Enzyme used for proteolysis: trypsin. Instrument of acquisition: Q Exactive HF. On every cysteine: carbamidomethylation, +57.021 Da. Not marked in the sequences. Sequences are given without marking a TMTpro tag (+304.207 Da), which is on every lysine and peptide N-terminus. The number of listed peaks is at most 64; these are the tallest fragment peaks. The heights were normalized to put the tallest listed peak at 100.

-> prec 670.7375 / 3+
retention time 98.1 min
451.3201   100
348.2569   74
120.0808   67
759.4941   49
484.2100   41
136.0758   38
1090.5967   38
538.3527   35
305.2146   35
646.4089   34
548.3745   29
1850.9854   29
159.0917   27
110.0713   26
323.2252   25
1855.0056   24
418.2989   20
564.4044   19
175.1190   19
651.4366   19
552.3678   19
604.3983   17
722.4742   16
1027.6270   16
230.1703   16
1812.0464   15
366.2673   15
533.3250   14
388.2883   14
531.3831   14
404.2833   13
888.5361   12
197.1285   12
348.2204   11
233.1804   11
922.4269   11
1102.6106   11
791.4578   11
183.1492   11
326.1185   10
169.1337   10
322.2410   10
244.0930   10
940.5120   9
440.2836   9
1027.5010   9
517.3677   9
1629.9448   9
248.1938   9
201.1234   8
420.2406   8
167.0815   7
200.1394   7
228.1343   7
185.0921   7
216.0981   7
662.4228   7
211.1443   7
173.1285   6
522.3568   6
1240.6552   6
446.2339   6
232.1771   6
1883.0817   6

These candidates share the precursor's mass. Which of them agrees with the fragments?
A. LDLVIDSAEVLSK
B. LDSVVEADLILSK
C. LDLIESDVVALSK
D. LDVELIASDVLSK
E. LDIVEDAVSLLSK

Candidate C. Matching the b and y ions to the spectrum gives 7 for A, 5 for B, 10 for C, 5 for D and 6 for E.

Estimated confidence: very high, 99%
Peak assignments:
y1+: 451.3201
b4+: 759.4941
b7+: 1090.5967
y2+: 538.3527
whole tag: 305.2146
b3+: 646.4089
b1+: 418.2989
y3+: 651.4366
y4+: 722.4742
b2+: 533.3250
b5+: 888.5361